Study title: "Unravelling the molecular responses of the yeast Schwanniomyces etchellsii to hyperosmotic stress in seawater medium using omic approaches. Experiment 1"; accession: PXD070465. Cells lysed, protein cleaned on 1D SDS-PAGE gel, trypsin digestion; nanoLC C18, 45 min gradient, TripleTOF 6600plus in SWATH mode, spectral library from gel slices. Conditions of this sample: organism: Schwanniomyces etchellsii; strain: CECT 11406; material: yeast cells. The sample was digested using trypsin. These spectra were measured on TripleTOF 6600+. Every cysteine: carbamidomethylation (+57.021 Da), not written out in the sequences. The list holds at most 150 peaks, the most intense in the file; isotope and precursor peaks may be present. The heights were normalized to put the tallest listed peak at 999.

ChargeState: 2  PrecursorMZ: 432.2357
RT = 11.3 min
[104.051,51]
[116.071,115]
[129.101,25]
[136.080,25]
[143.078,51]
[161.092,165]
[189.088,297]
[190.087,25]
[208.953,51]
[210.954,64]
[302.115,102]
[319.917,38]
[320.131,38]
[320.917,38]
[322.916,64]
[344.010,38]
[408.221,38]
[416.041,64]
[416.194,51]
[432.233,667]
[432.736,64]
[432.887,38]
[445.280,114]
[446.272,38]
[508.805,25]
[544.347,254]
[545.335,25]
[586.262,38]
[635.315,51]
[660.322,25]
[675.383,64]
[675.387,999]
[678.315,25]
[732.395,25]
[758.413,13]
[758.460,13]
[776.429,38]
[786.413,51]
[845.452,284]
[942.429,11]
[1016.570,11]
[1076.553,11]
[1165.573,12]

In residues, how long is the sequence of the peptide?
The peptide has 8 residues.

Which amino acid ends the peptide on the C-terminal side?
K, that is, lysine.

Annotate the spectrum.
104.051 → immonium M
161.092 → a2+
189.088 → b2+
302.115 → b3-H2O+
320.131 → b3+
445.280 → y4+
544.347 → y5+
586.262 → b6-H2O+
675.387 → y6+
758.413 → y7-H2O+
776.429 → y7+

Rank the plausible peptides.
STMVNALK (prob. 0.95)

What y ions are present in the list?
y4, y5, y6 and y7.

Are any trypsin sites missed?
Missed sites: 0.

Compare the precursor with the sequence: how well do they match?
m/z calculated: 432.2364. Resulting error: -1.6 ppm.